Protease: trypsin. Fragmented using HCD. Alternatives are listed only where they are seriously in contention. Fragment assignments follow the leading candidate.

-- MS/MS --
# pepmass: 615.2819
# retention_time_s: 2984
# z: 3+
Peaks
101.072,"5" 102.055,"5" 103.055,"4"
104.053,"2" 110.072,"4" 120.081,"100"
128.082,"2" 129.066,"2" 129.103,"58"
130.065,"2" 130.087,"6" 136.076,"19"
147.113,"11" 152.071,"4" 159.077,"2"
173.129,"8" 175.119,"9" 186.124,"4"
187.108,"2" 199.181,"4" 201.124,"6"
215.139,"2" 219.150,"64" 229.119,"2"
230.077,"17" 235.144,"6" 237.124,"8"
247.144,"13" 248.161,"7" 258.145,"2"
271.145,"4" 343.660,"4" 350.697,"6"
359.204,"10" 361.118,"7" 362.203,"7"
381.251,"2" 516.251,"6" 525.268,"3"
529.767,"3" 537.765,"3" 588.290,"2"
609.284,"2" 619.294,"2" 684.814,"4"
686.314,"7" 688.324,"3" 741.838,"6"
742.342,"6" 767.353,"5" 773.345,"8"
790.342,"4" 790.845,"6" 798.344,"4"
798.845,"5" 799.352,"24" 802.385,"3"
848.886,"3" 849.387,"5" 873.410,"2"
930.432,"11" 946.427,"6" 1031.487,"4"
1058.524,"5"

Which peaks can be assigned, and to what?
147.113 = y1, 248.161 = y2, 362.203 = y3, 525.268 = y4, 688.324 = y5, 873.410 = y7, 930.432 = y8, 1058.524 = y9, 529.767 = y9^2+, 684.814 = y11^2+, 741.838 = y12^2+, 799.352 = y13^2+, 848.886 = y14^2+, 247.144 = b2, 798.845 = b13^2+, 129.103 = y1-H2O, 130.087 = y1-NH3, 767.353 = y13-CH4SO^2+, 790.845 = y13-NH3^2+, 219.150 = a2, 609.284 = precursor-H2O^3+, 186.124 = internal-KG, 230.077 = internal-DN, 101.072 = immonium Q, 104.053 = immonium M, 120.081 = immonium F, 136.076 = immonium Y, 742.342 = y12^2+ 13C, 849.387 = y14^2+ 13C

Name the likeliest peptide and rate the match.
FVDNM(ox)YKGGQYYNTK
Posterior probability: 99%
Not ruled out: n/a

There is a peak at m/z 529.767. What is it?
The signal at m/z 529.767 corresponds to y9^2+, namely the last 9 residues (KGGQYYNTK), charge 2+.

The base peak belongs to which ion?
m/z 120.081 is labelled immonium F, which refers to the immonium ion of phenylalanine.

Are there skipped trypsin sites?
Yes, 1: after K7.